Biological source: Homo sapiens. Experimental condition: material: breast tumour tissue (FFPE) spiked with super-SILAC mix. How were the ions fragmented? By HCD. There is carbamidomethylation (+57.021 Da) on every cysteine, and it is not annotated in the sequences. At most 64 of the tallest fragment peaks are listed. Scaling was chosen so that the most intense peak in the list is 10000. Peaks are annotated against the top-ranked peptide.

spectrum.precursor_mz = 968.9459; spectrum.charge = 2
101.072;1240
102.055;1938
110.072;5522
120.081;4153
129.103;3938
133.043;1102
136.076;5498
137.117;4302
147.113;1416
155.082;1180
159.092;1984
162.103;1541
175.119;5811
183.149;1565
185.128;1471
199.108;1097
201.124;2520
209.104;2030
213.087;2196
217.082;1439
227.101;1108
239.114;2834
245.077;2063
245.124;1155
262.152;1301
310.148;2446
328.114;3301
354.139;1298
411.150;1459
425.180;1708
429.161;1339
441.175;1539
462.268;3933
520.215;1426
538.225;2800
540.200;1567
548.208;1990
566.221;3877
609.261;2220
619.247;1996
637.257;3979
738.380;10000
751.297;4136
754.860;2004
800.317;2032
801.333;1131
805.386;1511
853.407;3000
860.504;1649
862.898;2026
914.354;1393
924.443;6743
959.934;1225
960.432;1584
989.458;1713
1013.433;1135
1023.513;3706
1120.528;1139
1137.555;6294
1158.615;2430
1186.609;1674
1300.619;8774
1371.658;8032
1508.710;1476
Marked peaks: y1 at 175.119, y2 at 262.152, y4 at 462.268, y6 at 738.380, y7 at 853.407, y8 at 924.443, y9 at 1023.513, y10 at 1137.555, y11 at 1300.619, y12 at 1371.658, y13 at 1508.710, y13^2 at 754.860, y14^2 at 805.386, y15^2 at 862.898, b2 at 213.087, b3 at 328.114, b4 at 429.161, b5 at 566.221, b6 at 637.257, b7 at 800.317, b9 at 1013.433, y2-NH3 at 245.124, y10-NH3 at 1120.528, b4-H2O at 411.150, b5-H2O at 548.208, b6-H2O at 619.247, a5 at 538.225, a6 at 609.261, p-H2O^2 at 959.934, p-NH3^2 at 960.432, internal-SL at 201.124, internal-HA at 209.104, internal-DT at 217.082, internal-TH at 239.114, internal-DTH at 354.139, internal-DTHA at 425.180, imm(E) at 102.055, imm(H) at 110.072, imm(F) at 120.081, imm(Y) at 136.076
Putative peptide: PDDTHAYNVADFESLSR
Match confidence: 0.99
Mods: none; Chemical formula: C83H121N23O31; Calculated mass: 1935.8599 Da; Precursor mass error: +9.0 ppm; Protein: Collagen alpha-1(XII) chain (COL12A1, Q99715); Taxon: Homo sapiens